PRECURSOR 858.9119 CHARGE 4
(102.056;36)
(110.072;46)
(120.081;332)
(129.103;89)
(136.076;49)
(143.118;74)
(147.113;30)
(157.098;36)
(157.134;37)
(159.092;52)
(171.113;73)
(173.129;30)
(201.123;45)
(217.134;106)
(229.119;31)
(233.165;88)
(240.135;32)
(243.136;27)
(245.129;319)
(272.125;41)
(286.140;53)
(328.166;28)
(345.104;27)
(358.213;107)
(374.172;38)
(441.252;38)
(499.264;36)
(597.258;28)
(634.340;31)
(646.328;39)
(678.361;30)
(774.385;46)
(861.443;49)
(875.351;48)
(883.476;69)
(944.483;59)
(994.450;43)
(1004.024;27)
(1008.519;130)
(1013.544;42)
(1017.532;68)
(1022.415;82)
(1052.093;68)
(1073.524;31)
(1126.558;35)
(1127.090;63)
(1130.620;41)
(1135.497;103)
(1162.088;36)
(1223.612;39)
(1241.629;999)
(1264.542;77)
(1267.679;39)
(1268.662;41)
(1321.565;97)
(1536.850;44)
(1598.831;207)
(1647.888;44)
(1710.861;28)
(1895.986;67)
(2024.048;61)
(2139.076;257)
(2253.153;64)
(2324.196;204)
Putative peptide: SWWHYDFLEGLDGVEPFIPAEGIQFHNTK
Reliability: 99%
Runners-up: none
Calculated mass: 3431.6251 Da | Mass error: -1.9 ppm | Intensity explained: 66% | Backbone bonds with an ion: 14 of 28 | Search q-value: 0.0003 | Organism: Bacillus subtilis | Order not fixed by the main ion series: S1-H4, Y5-D6, L11-E15, P16-I18, P19-A20, G22-I23, H26-T28
Peak annotations:
(102.056;36) immonium E
(110.072;46) immonium H
(120.081;332) immonium F
(129.103;89) y1-H2O
(136.076;49) immonium Y
(143.118;74) internal-GL-CO
(147.113;30) y1
(157.098;36) internal-GV
(157.134;37) n/a
(159.092;52) immonium W
(171.113;73) internal-GL
(173.129;30) n/a
(201.123;45) internal-LD-CO
(217.134;106) internal-PF-CO
(229.119;31) internal-LD
(233.165;88) n/a
(240.135;32) n/a
(243.136;27) internal-LE
(245.129;319) internal-PF
(272.125;41) internal-DGV
(286.140;53) internal-GLD
(328.166;28) n/a
(345.104;27) n/a
(358.213;107) internal-PFI
(374.172;38) internal-EPF
(441.252;38) n/a
(499.264;36) y4
(597.258;28) b4
(634.340;31) n/a
(646.328;39) y5
(678.361;30) n/a
(774.385;46) y6
(861.443;49) n/a
(875.351;48) b6
(883.476;69) n/a
(944.483;59) y8
(994.450;43) n/a
(1004.024;27) n/a
(1008.519;130) n/a
(1013.544;42) n/a
(1017.532;68) n/a
(1022.415;82) b7
(1052.093;68) n/a
(1073.524;31) y9
(1126.558;35) y10-H2O
(1127.090;63) n/a
(1130.620;41) n/a
(1135.497;103) b8
(1162.088;36) n/a
(1223.612;39) y11-H2O
(1241.629;999) y11
(1264.542;77) b9
(1267.679;39) n/a
(1268.662;41) n/a
(1321.565;97) b10
(1536.850;44) n/a
(1598.831;207) y14
(1647.888;44) n/a
(1710.861;28) y15-NH3
(1895.986;67) n/a
(2024.048;61) n/a
(2139.076;257) n/a
(2253.153;64) n/a
(2324.196;204) n/a

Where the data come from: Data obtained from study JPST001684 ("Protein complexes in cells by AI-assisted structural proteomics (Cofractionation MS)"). Material from Bacillus subtilis subsp. subtilis str. 168 was analysed. Conditions of this sample: strain: 168. The digest was prepared with trypsin. Instrument | Q Exactive.